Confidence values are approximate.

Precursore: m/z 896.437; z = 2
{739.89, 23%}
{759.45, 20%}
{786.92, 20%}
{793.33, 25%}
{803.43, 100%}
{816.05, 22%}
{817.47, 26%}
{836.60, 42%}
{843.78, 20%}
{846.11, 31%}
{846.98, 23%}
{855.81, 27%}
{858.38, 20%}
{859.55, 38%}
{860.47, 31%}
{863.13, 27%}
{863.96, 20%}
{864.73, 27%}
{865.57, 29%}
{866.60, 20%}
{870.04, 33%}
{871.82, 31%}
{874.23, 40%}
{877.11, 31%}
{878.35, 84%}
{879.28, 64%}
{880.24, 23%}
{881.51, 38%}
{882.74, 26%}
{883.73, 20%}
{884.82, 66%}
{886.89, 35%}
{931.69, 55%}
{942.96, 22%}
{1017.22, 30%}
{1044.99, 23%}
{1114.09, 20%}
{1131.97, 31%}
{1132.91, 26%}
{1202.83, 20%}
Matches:
1. EEDLSSSLQGDQLVGSK 90%
Modified residues: none
Formula: C73H122N20O32
Calculated monoisotopic mass: 1790.8534 Da
Intensity explained: 16%
Protein match: Protein kinase domain-containing protein (SELMODRAFT_42017, D8T8B5)
Organism: Selaginella moellendorffii
Fragment assignments:
mz,ion
803.43,y8
931.69,y9
1131.97,y11
1132.91,y11 iso1

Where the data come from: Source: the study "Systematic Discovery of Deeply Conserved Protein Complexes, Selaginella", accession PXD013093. The sample under study is from Selaginella moellendorffii. Experimental condition: run type: fraction series; material: green tissue; extract: native protein extract, size exclusion chromatography; fraction: SEC fraction 12. Peptides were generated by digestion with trypsin. The experiment used Orbitrap Fusion Lumos as its mass spectrometer. Expect fragment mass errors of up to 0.5 m/z.